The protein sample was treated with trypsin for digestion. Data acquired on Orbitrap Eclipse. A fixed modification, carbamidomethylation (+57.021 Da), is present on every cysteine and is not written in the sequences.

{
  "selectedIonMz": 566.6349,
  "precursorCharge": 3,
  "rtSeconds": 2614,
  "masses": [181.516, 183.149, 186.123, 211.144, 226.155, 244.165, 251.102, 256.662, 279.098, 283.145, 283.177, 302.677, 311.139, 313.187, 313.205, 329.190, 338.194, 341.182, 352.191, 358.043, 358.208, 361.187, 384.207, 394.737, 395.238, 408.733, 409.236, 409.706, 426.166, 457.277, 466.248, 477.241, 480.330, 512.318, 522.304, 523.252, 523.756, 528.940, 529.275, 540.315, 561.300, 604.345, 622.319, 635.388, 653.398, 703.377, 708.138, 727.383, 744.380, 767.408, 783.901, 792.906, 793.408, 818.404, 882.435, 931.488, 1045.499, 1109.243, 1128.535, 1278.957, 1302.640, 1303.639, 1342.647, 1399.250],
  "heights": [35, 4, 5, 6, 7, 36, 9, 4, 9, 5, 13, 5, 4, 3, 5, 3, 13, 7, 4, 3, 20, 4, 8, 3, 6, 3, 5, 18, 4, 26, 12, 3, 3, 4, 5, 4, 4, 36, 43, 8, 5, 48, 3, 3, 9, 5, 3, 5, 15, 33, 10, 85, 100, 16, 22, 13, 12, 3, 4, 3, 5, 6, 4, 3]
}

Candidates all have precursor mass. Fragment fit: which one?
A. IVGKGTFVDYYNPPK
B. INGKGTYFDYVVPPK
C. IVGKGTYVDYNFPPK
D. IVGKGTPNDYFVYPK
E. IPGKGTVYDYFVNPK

Answer: E

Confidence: 99%
What each peak is:
m/z 183.149: a2
m/z 186.123: internal GK
m/z 211.144: b2
m/z 226.155: y2-H2O
m/z 244.165: y2
m/z 251.102: internal YD-CO
m/z 279.098: internal YD
m/z 283.145: internal YF-CO
m/z 283.177: internal PGK
m/z 302.677: y5^2
m/z 311.139: internal YF
m/z 341.182: y3-NH3
m/z 358.208: y3
m/z 361.187: internal FVN
m/z 384.207: y6^2
m/z 408.733: b8^2
m/z 426.166: internal DYF
m/z 457.277: y4
m/z 466.248: b9^2
m/z 523.252: y8^2
m/z 523.756: y8^2 isotope
m/z 528.940: y14^3
m/z 529.275: y14^3 isotope
m/z 540.315: internal PGKGTV
m/z 604.345: y5
m/z 635.388: b7-H2O
m/z 653.398: b7
m/z 744.380: y13^2
m/z 767.408: y6
m/z 783.901: y14-H2O^2
m/z 792.906: y14^2
m/z 793.408: y14^2 isotope
m/z 882.435: y7
m/z 931.488: b9
m/z 1045.499: y8
m/z 1302.640: y11
m/z 1303.639: y11 isotope